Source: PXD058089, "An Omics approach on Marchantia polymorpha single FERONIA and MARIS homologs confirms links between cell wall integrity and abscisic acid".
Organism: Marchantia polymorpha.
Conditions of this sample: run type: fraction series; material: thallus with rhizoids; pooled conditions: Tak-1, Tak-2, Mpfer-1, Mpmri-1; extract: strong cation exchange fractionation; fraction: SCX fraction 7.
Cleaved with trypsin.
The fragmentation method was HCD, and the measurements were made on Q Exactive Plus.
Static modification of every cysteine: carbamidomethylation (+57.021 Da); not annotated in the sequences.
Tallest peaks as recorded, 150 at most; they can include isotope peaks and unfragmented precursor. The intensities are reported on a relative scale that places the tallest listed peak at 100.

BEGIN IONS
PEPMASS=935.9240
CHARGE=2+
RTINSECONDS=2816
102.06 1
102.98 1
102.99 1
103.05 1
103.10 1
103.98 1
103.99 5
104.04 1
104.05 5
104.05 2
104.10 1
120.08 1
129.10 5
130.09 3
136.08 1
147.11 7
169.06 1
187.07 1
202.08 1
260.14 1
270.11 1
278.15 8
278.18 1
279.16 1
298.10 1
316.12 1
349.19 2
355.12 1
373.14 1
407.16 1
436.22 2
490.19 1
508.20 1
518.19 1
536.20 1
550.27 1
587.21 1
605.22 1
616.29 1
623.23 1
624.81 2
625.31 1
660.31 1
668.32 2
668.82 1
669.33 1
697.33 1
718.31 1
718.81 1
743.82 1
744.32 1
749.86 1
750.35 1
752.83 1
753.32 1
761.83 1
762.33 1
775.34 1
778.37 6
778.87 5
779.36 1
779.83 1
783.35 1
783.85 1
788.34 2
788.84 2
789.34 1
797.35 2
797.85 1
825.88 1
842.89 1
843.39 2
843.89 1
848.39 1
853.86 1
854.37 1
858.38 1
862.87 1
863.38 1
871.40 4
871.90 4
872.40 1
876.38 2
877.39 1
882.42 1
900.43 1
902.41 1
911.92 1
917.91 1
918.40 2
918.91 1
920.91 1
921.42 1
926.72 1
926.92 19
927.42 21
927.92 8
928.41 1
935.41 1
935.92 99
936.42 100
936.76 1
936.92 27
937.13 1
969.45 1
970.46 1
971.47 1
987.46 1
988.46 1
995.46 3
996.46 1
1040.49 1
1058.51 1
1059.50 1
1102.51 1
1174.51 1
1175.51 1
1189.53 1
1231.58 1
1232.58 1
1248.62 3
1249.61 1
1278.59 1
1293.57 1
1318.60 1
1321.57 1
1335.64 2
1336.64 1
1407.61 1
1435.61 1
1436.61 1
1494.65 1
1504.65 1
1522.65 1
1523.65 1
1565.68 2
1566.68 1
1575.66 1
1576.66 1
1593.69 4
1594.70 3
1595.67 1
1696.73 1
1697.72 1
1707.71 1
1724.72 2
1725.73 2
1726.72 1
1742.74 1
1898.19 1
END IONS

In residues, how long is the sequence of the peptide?
Its length is 18 residues.

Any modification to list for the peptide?
No, none.

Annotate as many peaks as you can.
102.06 -> a1; 104.05 -> Imm-M; 120.08 -> Imm-F; 129.10 -> y1-H2O; 130.09 -> y1-NH3; 136.08 -> Imm-Y; 147.11 -> y1; 169.06 -> b2-H2O; 187.07 -> b2; 202.08 -> internal-NS; 260.14 -> y2-H2O; 278.15 -> y2; 279.16 -> y2 isotope; 298.10 -> b3-H2O; 316.12 -> b3; 349.19 -> y3; 355.12 -> b4-H2O; 373.14 -> b4; 407.16 -> internal-GEGY; 436.22 -> y4; 508.20 -> a5; 518.19 -> b5-H2O; 536.20 -> b5; 550.27 -> y5; 605.22 -> b6-H2O; 616.29 -> y12-NH3²⁺; 623.23 -> b6; 624.81 -> y12²⁺; 625.31 -> y12²⁺ isotope; 668.32 -> y13²⁺; 668.82 -> y13²⁺ isotope; 669.33 -> y13²⁺ 2nd isotope; 697.33 -> y6; 718.31 -> b14²⁺; 718.81 -> b14²⁺ isotope; 749.86 -> y14²⁺; 752.83 -> b15-H2O²⁺; 753.32 -> b15-H2O²⁺ isotope; 761.83 -> b15²⁺; 762.33 -> b15²⁺ isotope; 778.37 -> y15²⁺; 778.87 -> y15²⁺ isotope; 779.36 -> y15²⁺ 2nd isotope; 788.34 -> b16-H2O²⁺; 788.84 -> b16-H2O²⁺ isotope; 789.34 -> b16-H2O²⁺ 2nd isotope; 797.35 -> b16²⁺; 797.85 -> b16²⁺ isotope; 842.89 -> y16²⁺; 843.39 -> y16²⁺ isotope; 843.89 -> y16²⁺ 2nd isotope; 848.39 -> a8; 853.86 -> b17-H2O²⁺; 858.38 -> b8-H2O; 862.87 -> b17²⁺; 863.38 -> b17²⁺ isotope; 871.40 -> y17²⁺; 871.90 -> y17²⁺ isotope; 872.40 -> y17²⁺ 2nd isotope; 876.38 -> b8; 877.39 -> b8 isotope; 926.92 -> p-H2O²⁺; 927.42 -> p-H2O²⁺ isotope; 927.92 -> p-H2O²⁺ 2nd isotope; 928.41 -> p-H2O²⁺ 3rd isotope; 935.92 -> p²⁺; 936.42 -> p²⁺ isotope; 936.92 -> p²⁺ 2nd isotope; 995.46 -> y10; 996.46 -> y10 isotope; 1174.51 -> b12; 1175.51 -> b12 isotope; 1231.58 -> y12-NH3; 1232.58 -> y12-NH3 isotope; 1248.62 -> y12; 1318.60 -> y13-NH3; 1321.57 -> b13; 1335.64 -> y13; 1336.64 -> y13 isotope; 1435.61 -> b14; 1436.61 -> b14 isotope; 1504.65 -> b15-H2O; 1522.65 -> b15; 1523.65 -> b15 isotope; 1565.68 -> a16; 1566.68 -> a16 isotope; 1575.66 -> b16-H2O; 1576.66 -> b16-H2O isotope; 1593.69 -> b16; 1594.70 -> b16 isotope; 1696.73 -> a17; 1697.72 -> a17 isotope; 1707.71 -> b17-NH3; 1724.72 -> b17; 1725.73 -> b17 isotope

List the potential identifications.
1) EGEGYSPRPGGSFNSAMK	very high, 99%

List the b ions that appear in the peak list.
b2, b3, b4, b5, b6, b8, b12, b13, b14, b15, b16 and b17.

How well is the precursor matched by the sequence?
Calc. m/z 935.9231, error +1.0 ppm.

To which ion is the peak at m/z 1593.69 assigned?
m/z 1593.69 is due to b16, that is, the first 16 residues (EGEGYSPRPGGSFNSA), charge 1+.

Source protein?
RRM domain-containing protein (AXG93_3102s1600, A0A176W9H5), residues 196 to 213.